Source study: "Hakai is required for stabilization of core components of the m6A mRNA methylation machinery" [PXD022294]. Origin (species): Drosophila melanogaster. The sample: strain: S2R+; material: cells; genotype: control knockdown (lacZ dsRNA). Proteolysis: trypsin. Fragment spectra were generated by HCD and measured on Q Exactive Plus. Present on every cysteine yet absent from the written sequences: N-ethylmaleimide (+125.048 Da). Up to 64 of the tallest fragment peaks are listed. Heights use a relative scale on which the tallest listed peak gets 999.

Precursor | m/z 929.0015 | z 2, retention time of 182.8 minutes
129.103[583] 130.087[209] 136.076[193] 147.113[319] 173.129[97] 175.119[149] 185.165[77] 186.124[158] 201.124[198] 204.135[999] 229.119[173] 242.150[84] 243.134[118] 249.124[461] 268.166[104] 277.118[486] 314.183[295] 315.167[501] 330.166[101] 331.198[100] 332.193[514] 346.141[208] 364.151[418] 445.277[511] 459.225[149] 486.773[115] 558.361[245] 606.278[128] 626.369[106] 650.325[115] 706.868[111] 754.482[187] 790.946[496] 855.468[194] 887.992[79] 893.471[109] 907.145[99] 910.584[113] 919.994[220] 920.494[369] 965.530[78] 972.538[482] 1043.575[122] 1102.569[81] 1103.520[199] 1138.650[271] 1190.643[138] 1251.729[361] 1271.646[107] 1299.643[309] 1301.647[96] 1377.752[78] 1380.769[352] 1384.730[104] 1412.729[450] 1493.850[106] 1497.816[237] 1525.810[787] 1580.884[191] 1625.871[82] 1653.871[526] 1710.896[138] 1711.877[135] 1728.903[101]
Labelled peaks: 147.113 is y1 +K, 204.135 is y2 +G, 332.193 is y3 +Q, 445.277 is y4 +L, 558.361 is y5 +L, 754.482 is y7 +PV, 910.584 is y8 +R, 1138.650 is y9 +C, 1251.729 is y10 +L, 626.369 is y10²⁺, 1380.769 is y11 +E, 1493.850 is y12 +L, 1580.884 is y13 +S, 790.946 is y13²⁺, 855.468 is y14²⁺ +E, 277.118 is b2 +FE, 364.151 is b3 +S, 606.278 is b5 +LE, 1103.520 is b8 +LCR, 1299.643 is b10 +PV, 650.325 is b10²⁺, 1412.729 is b11 +L, 706.868 is b11²⁺, 1525.810 is b12 +L, 1653.871 is b13 +Q, 1710.896 is b14 +G, 129.103 is y1-H2O, 130.087 is y1-NH3, 186.124 is y2-H2O, 314.183 is y3-H2O, 315.167 is y3-NH3, 346.141 is b3-H2O, 459.225 is b4-H2O, 249.124 is a2, 1271.646 is a10, 1384.730 is a11, 1497.816 is a12, 1625.871 is a13, 919.994 is precursor-H2O²⁺, 920.494 is precursor-NH3²⁺, 173.129 is int(SL-CO), 201.124 is int(SL), 242.150 is int(LQ), 243.134 is int(LE), 330.166 is int(ESL)
Top hit: FESLELCRPVLLQGK
Probability correct: 99%
Next best: nothing close
Modifications: only the fixed ones
Calculated mass: 1855.9866 Da
Cleavages seen: 13 of 14
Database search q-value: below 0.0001
Protein match: Clathrin heavy chain (Chc, P29742)
Residues: 431-445
Measured neutral mass: 1855.988 Da
Order not shown by the fragments: P9-V10